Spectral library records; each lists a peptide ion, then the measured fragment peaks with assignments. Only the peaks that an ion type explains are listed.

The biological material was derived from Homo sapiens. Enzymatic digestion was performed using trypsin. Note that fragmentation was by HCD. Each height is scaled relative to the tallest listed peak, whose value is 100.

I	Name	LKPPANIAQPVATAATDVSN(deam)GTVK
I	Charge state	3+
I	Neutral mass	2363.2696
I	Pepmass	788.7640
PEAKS
129.102; 100 "y1-H2O"
147.113; 17 "y1"
169.134; 49 "PV-CO internal"
197.128; 24 "PV internal"
226.118; 10 "QP internal"
242.186; 31 "b2"
244.129; 9 "ATA internal"
246.181; 6 "y2"
268.165; 27 "PVA internal"
347.228; 8 "y3"
369.215; 7 "PVAT internal"
380.193; 18 "PPAN internal"
404.250; 54 "y4"
467.283; 8 "b9++"
493.277; 22 "PPANI internal"
501.264; 6 "y5-H2O"
519.277; 42 "y5"
564.315; 17 "PPANIA internal"
606.309; 54 "y6"
621.369; 7 "b6"
705.378; 33 "y7"
734.457; 7 "b7"
805.487; 10 "b8"
820.398; 38 "y8"
916.528; 10 "b9-NH3"
921.451; 54 "y9"
933.551; 54 "b9"
974.481; 11 "y10-H2O"
992.489; 55 "y10"
1063.527; 24 "y11"
1129.669; 11 "b11"
1164.572; 27 "y12"
1200.707; 9 "b12"
1217.603; 13 "y13-H2O"
1218.583; 6 "y13-NH3"
1235.611; 33 "y13"
1431.731; 8 "y15"
//
Estimated probability: 0.99

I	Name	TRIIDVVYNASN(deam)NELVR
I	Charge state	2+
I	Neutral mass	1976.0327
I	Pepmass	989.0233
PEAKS
136.075; 7 "imm(Y)"
175.119; 29 "y1"
185.165; 48 "LV-CO internal"
213.160; 17 "LV internal"
241.129; 17 "b2-NH3"
258.156; 7 "b2"
328.186; 5 "IDV internal"
354.213; 9 "b3-NH3"
387.270; 11 "y3"
477.235; 5 "DVVY internal"
484.323; 6 "b4"
599.350; 63 "b5"
630.356; 100 "y5"
698.417; 6 "b6"
727.372; 7 "y6-H2O"
745.385; 12 "y6"
797.487; 8 "b7"
832.415; 5 "y7"
980.017; 10 "parent-H2O++"
980.517; 18 "parent-NH3++"
1000.474; 5 "y9-NH3"
1017.492; 5 "y9"
1180.556; 8 "y10"
1214.656; 5 "b11-H2O"
1232.669; 5 "b11"
1279.622; 9 "y11"
1347.687; 46 "b12"
1378.694; 34 "y12"
1493.713; 5 "y13"
//
Estimated probability: 0.99